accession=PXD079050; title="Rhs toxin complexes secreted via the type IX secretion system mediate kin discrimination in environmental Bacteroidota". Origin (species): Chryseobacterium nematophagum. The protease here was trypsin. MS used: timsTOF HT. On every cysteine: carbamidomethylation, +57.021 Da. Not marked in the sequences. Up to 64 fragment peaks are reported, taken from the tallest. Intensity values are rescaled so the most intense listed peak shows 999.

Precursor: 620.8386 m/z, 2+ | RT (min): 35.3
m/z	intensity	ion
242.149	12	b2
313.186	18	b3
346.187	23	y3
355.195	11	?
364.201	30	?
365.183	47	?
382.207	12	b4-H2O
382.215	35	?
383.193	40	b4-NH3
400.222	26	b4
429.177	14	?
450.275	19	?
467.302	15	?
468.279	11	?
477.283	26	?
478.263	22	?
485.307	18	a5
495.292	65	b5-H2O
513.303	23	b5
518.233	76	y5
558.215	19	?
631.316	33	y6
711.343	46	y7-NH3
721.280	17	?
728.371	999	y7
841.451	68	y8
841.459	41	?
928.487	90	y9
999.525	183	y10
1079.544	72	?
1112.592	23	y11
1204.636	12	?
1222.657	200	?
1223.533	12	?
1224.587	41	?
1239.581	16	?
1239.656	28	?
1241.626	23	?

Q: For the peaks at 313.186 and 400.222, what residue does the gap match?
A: The separation is 87.036, consistent with serine (S) at residue mass 87.032.

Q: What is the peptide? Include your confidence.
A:
* QLASIPIGDNGR [99%]

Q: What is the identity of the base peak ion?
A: m/z 728.371: y7, the last 7 residues (PIGDNGR), charge 1+.